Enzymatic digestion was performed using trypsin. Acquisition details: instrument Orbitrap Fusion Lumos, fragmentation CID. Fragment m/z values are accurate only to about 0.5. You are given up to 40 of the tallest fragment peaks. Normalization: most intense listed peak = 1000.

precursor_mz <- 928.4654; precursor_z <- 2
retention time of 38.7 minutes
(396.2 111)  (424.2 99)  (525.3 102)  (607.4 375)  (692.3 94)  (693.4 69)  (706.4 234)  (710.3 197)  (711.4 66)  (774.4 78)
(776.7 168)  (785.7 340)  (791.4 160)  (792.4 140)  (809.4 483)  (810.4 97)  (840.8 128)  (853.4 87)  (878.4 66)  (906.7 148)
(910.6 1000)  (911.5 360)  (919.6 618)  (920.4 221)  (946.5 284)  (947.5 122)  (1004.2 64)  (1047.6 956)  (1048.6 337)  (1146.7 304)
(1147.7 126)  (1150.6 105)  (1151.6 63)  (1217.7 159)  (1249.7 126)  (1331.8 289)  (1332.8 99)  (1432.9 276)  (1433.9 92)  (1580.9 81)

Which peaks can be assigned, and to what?
mz,ion
607.4,y5
706.4,y6 +V
853.4,y7 +F
910.6,y8 +G
1047.6,y9 +H
1146.7,y10 +V
1217.7,y11 +A
1331.8,y12 +N
1432.9,y13 +T
785.7,y14^2 +H
878.4,y16^2 +GQ
424.2,b4
525.3,b5 +T
710.3,b7 +NA
809.4,b8 +V
946.5,b9 +H
1150.6,b11 +GF
1249.7,b12 +V
1580.9,b15 +SML
692.3,b7-18
791.4,b8-18
396.2,a4
919.6,prec-18^2
711.4,b7 isotope
810.4,b8 isotope
911.5,y8 isotope
947.5,b9 isotope
1048.6,y9 isotope
1147.7,y10 isotope
1151.6,b11 isotope
1332.8,y12 isotope
1433.9,y13 isotope

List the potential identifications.
1) TGQHTNAVHGFVSMLTR 0.99

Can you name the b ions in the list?
b4, b5, b7, b8, b9, b11, b12 and b15.

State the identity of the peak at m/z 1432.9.
The peak at m/z 1432.9 belongs to y13, i.e. the last 13 residues (TNAVHGFVSMLTR), charge 1+.

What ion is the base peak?
The signal at m/z 910.6 corresponds to y8, namely the last 8 residues (GFVSMLTR), charge 1+.